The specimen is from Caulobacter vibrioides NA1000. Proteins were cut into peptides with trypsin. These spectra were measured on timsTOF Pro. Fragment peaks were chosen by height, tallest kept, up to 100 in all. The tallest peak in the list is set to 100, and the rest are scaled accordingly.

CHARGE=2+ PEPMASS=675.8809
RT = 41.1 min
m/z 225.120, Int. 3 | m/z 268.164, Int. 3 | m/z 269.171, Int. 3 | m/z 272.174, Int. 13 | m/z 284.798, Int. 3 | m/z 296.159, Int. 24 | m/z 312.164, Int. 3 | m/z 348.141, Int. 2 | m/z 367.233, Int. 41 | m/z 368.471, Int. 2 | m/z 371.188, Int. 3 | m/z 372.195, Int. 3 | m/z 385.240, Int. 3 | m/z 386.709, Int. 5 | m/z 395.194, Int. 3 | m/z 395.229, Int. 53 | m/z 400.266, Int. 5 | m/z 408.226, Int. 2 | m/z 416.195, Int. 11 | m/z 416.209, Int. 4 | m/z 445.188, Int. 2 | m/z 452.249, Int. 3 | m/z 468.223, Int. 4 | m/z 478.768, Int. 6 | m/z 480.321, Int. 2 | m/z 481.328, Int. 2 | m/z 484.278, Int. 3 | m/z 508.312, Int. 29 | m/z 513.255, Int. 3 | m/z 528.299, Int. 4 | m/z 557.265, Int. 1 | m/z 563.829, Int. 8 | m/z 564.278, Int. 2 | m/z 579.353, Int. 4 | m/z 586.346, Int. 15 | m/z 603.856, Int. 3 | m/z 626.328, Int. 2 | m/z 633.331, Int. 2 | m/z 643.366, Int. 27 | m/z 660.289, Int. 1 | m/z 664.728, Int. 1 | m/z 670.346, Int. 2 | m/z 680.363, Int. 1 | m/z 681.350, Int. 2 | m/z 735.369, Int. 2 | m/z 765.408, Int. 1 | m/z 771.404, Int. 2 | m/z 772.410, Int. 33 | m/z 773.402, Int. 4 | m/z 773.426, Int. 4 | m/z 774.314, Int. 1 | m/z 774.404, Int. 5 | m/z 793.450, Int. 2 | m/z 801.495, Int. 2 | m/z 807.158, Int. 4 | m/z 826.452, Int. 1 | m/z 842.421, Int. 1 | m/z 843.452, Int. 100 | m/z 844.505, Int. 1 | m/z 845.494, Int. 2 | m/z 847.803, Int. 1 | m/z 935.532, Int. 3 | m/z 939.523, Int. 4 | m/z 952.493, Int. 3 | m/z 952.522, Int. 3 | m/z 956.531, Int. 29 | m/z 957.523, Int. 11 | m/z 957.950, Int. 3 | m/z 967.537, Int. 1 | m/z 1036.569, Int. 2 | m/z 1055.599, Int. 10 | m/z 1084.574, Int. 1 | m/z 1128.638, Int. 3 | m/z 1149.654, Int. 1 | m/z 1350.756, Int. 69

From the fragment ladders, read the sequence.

At charge 2+, a precursor m/z of 675.8809 gives a neutral mass of 1349.747 Da.

y series, C-terminal residue first, counted from water plus a proton (19.018):
y2 272.174: +253.156 = a gap, perhaps P + R
y3 400.266: +128.092 = K
y4 586.346: +186.080 = W
y5 643.366: +57.020 = G
y6 772.410: +129.044 = E
y7 843.452: +71.042 = A
y8 956.531: +113.079 = L/I
y9 1055.599: +99.068 = V
Gap from the last y ion to MH+: 295.16 = a gap of unknown composition

b ladder, read from the N-terminal end, beginning with a proton (1.007):
b(n) 225.120: +224.113 = a gap of unknown composition
b(n) 296.159: +71.039 = A
b(n) 395.229: +99.070 = V
b(n) 508.312: +113.083 = L/I
b(n) 579.353: +71.041 = A
b(n) 765.408: +186.055 = a gap, perhaps A + D, or E + G

That gives [224.113 Da]AVLAEGWK[253.156 Da]; these steps do not settle the rest. I and L are not distinguished.

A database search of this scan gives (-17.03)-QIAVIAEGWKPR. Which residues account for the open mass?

Gap 224.113 -> (-17.03)-QI (224.116)
Gap 253.156 -> PR (253.154)
Its calculated mass is 1349.746 Da, and the precursor gives 1349.747.

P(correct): 99%
Identified fragments:
mz,ion
272.174,y2
400.266,y3
586.346,y4
643.366,y5
772.410,y6
386.709,y6(2+)
843.452,y7
956.531,y8
478.768,y8(2+)
1055.599,y9
528.299,y9(2+)
563.829,y10(2+)
225.120,b2
296.159,b3
395.229,b4
508.312,b5
579.353,b6
765.408,b8
268.164,a3
367.233,a4
480.321,a5
1350.756,precursor